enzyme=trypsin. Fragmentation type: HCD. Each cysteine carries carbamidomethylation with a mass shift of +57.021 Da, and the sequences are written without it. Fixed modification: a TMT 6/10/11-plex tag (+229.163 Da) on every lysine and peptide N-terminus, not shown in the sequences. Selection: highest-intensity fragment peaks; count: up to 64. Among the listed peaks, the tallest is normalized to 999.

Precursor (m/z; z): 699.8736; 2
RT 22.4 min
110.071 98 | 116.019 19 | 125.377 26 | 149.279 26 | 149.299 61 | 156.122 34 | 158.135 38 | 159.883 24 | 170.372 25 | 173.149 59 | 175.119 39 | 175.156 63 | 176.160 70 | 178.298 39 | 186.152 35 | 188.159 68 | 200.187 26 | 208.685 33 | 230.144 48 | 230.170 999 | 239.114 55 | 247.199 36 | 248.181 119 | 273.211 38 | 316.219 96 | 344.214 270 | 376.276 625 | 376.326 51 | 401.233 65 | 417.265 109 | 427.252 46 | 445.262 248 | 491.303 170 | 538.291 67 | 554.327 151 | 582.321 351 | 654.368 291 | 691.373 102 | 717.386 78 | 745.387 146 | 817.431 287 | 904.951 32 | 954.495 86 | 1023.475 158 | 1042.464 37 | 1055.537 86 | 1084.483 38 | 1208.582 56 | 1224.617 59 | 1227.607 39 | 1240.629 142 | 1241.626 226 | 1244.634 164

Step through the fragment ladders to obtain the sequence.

The 2+ precursor at m/z 699.8736 corresponds to a neutral mass of 1397.733 Da.

y-ion series, C-terminus onward, starting at 19.018 (water plus a proton):
y1 376.276: +357.258 = K(+229.16)
y2 491.303: +115.027 = D
y3 654.368: +163.065 = Y
y4 817.431: +163.063 = Y
y5 954.495: +137.064 = H
y6 1055.537: +101.042 = T
Last y ion to whole peptide (MH+): 343.20 = N with the terminal +229.16

Starting from a proton (1.007), the b series reads from the N-terminus:
b1 344.214: +343.207 = N with the terminal +229.16
b2 445.262: +101.048 = T
b3 582.321: +137.059 = H
b4 745.387: +163.066 = Y
b6 1023.475: +278.088 = a gap consistent with D + Y, or M + M(+15.99)
Gap between the last b ion and the whole peptide (MH+, less water): 357.25 = K(+229.16)

Result: NTHYYDK, 1397.735 Da (calculated).

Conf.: 99%
Fragment annotation: 110.071 -> H immonium, 230.170 -> whole tag, 239.114 -> int(TH), 316.219 -> a1, 344.214 -> b1, 376.276 -> y1, 417.265 -> a2, 427.252 -> b2-H2O, 445.262 -> b2, 491.303 -> y2, 554.327 -> a3, 582.321 -> b3, 654.368 -> y3, 717.386 -> a4, 745.387 -> b4, 817.431 -> y4, 954.495 -> y5, 1023.475 -> b6, 1055.537 -> y6